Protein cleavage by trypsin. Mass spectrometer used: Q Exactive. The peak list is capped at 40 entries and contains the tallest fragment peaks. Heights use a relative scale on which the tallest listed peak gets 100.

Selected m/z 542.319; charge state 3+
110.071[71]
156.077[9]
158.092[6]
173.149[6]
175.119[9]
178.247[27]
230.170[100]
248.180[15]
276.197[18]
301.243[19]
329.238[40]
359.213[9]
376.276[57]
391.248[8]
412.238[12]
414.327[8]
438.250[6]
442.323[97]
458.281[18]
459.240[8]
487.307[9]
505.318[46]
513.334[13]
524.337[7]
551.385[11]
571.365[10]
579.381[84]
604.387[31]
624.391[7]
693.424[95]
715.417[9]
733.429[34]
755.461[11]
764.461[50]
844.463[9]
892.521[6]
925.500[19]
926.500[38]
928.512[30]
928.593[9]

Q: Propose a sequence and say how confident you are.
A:
#1 (tmt)-VLHNAQEVEK(tmt) [high, 99%]

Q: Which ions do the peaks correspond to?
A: y1 +K(tmt) = 376.276, y2 +E = 505.318, y3 +V = 604.387, y4 +E = 733.429, b1 +(tmt)-V = 329.238, b2 +L = 442.323, b3 +H = 579.381, b4 +N = 693.424, b5 +A = 764.461, b6 +Q = 892.521, y2-H2O = 487.307, y4-H2O = 715.417, y5-NH3 = 844.463, b6-NH3 2+ = 438.250, a1 = 301.243, a2 = 414.327, a3 = 551.385, H immonium = 110.071, cleaved tag = 230.170

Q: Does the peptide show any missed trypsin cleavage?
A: There are none.

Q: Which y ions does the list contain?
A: y1, y2, y3 and y4.

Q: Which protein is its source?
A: DNA ligase 3 (LIG3, P49916), residues 454 to 463.